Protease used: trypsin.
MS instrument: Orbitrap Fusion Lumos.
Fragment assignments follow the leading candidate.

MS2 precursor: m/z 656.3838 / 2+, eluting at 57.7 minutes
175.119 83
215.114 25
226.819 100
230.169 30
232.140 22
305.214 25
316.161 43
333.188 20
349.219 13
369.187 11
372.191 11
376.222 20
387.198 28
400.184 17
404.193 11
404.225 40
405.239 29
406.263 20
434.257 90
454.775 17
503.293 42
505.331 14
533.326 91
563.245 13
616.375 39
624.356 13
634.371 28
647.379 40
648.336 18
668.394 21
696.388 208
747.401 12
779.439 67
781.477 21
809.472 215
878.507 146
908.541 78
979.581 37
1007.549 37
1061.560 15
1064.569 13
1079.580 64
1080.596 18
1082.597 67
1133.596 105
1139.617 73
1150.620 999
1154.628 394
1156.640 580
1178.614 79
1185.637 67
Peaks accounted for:
175.119  y1
232.140  y2
333.188  y3
404.225  y4
503.293  y5
616.375  y6
779.439  y7
878.507  y8
434.257  b1
533.326  b2
696.388  b3
809.472  b4
908.541  b5
979.581  b6
215.114  y2-17
316.161  y3-17
387.198  y4-17
406.263  a1
505.331  a2
668.394  a3
781.477  a4
647.379  parent-18^2
376.222  internal VYI
305.214  intact tag
Best candidate: (+304.21)-EVYIVATGR
Reliability: 0.99
Elemental formula: C53[13C]7H99N13[15N]2O17; Monoisotopic mass: 1310.7519 Da; Precursor mass error: +0.9 ppm; Share of listed intensity explained: 34%; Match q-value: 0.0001; Precursor neutral mass: 1310.753 Da; Stretches of unproven order: none